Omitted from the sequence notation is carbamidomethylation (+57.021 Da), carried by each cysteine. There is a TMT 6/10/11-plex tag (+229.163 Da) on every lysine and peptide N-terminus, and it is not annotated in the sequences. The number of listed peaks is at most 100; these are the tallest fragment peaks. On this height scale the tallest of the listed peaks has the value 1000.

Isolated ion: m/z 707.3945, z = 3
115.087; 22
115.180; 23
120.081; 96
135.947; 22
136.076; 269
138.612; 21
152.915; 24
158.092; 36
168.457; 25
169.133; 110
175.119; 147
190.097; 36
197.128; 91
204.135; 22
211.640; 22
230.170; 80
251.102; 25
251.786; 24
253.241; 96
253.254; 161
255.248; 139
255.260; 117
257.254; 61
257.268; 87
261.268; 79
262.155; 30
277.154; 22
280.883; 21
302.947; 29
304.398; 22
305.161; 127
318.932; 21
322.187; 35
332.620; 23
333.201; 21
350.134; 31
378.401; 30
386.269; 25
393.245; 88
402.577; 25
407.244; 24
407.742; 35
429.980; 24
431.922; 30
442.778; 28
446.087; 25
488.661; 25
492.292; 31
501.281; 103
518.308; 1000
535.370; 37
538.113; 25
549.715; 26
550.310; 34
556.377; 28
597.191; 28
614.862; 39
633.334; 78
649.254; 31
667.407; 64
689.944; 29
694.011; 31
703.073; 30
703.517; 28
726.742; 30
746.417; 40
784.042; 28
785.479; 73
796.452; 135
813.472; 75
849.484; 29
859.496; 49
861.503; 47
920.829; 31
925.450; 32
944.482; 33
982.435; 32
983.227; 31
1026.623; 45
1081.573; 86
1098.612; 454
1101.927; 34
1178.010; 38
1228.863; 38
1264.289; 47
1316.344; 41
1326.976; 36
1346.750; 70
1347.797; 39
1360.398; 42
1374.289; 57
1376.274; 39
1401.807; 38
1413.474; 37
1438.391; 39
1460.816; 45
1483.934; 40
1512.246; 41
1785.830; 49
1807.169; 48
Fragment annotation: immonium F at 120.08; immonium Y at 136.08; y1-NH3 at 158.09; internal PV-CO at 169.13; y1 at 175.12; internal PV at 197.13; cleaved tag at 230.17; internal YL at 277.15; y2-NH3 at 305.16; y2 at 322.19; internal ADY at 350.13; b1 at 386.27; b5(2+) at 407.24; b7(2+) at 492.29; y4-NH3 at 501.28; y4 at 518.31; b3 at 556.38; y5 at 633.33; b4-NH3 at 667.41; y6 at 746.42; a5 at 785.48; b5-NH3 at 796.45; b5 at 813.47; y7 at 859.50; b8-NH3 at 1081.57; b8 at 1098.61
Suggested sequence: RIGQEVADYLLDPVFR (confidence 99%)
PTMs: only the fixed ones
Chemical formula: C94[13C]4H155N24[15N]O27
Calculated monoisotopic mass: 2119.1629 Da
Precursor mass error: -0.6 ppm
Explained intensity: 53%
Bond coverage: 11 of 15
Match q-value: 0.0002
Protein match: Protoporphyrinogen oxidase (MGAL_10B002553, A0A8B6GG85)
Protein positions: 156-171
Protein's organism: Mytilus galloprovincialis
Stretches of unproven order: I2-G3, Q4-E5, V6-A7, P13-V14

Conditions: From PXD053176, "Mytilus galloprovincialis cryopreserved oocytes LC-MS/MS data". The analysed material came from Mytilus galloprovincialis. Sample conditions: material: oocytes; multiplexed conditions: seawater control, DMSO 1.5 M, ethylene glycol 1.5 M, each cryoprotectant with flash freezing or monitored slow freezing; fraction: 5. Protease for the digest: trypsin. Measured on LTQ Orbitrap Elite.